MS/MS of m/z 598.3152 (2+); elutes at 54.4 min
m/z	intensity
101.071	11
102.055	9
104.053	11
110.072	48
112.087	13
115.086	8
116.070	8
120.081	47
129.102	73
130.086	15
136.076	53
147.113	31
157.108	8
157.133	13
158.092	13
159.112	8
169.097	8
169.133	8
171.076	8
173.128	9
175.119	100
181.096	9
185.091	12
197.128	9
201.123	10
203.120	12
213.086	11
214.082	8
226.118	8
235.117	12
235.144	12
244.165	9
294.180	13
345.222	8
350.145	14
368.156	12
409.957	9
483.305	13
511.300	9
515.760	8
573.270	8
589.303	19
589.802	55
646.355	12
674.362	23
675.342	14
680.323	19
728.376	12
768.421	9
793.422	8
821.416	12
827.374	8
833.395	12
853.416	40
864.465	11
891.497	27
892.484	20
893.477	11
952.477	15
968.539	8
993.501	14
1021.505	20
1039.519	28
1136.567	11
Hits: {"RSVPAYFAER": "99%"}
Modified residues: none | Theoretical neutral mass: 1194.6146 Da | Mass error: +1.1 ppm | Intensity explained: 48% | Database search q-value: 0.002 | Protein match: Annexin (DPMN_098065, A0A9D4R6A9) | Residues: 254-263 | Observed mass: 1194.616 Da | Specificity: one end was not made by the enzyme
Matched peaks: 102.055 imm E, 112.087 imm R-NH3, 120.081 imm F, 136.076 imm Y, 157.108 y1-H2O, 158.092 y1-NH3, 169.097 internal PA, 169.133 internal VP-CO, 175.119 y1, 197.128 internal VP, 483.305 a5, 511.300 b5, 589.303 parent-H2O 2+, 589.802 parent-NH3 2+, 674.362 b6, 821.416 b7, 853.416 y7, 864.465 a8, 892.484 b8, 952.477 y8, 1021.505 b9, 1039.519 y9

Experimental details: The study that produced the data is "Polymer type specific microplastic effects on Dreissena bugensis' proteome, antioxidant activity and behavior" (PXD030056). Species of origin: Dreissena rostriformis bugensis. Recorded for this sample: material: digestive gland. Digestion protease: trypsin. Spectra from Q Exactive HF-X.